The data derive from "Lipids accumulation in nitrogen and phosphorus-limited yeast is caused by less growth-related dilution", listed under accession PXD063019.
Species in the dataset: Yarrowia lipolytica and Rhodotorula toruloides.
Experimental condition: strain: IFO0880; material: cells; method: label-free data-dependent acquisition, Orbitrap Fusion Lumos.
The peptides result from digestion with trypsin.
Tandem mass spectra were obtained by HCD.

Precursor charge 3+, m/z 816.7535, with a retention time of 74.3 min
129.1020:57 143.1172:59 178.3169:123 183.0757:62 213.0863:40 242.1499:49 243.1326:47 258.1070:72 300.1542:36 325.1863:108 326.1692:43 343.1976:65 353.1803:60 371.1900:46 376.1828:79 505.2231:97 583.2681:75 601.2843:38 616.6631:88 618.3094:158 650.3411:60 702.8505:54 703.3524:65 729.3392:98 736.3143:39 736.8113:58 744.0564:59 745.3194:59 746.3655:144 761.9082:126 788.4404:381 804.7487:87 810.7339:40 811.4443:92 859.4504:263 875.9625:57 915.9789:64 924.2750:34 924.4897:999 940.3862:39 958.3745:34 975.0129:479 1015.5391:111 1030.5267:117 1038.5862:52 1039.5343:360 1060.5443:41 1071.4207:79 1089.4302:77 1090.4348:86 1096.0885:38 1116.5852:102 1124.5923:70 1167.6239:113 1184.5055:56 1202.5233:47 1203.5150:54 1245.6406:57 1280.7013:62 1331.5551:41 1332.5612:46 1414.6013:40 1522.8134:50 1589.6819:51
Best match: EAGLETPEVNQIELHPFLQQR
Probability correct: 0.99
Modifications: none; Formula: C108H170N30O35; Calculated monoisotopic mass: 2447.2445 Da; Mass error: -2.4 ppm; Intensity explained: 56%; Cleavages seen: 12 of 20; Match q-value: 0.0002; Neutral mass: 2447.239 Da; Order taken from the database: E1-A2, N10-Q11, L14-H15, P16-R21
Fragment ions: 788.4404 = y6 | 1038.5862 = y8 | 1167.6239 = y9 | 1280.7013 = y10 | 1522.8134 = y12 | 761.9082 = y12^2+ | 811.4443 = y13^2+ | 875.9625 = y14^2+ | 924.4897 = y15^2+ | 975.0129 = y16^2+ | 1039.5343 = y17^2+ | 1096.0885 = y18^2+ | 1124.5923 = y19^2+ | 258.1070 = b3 | 371.1900 = b4 | 601.2843 = b6 | 915.9789 = y15-NH3^2+ | 1030.5267 = y17-H2O^2+ | 183.0757 = b2-H2O | 353.1803 = b4-H2O | 583.2681 = b6-H2O | 343.1976 = a4 | 242.1499 = int(QI) | 243.1326 = int(LE) | 300.1542 = int(GLE) | 326.1692 = int(PEV)
Apparently also in the isolation window: EGNDLYHEMIETGVIQLENDK (3+, m/z 816.38): 376.1828 = y3 | 505.2231 = y4 | 618.3094 = y5 | 746.3655 = y6 | 859.4504 = y7 | 1015.5391 = y9 | 1089.4302 = b9 | 1116.5852 = y10 | 1331.5551 = b11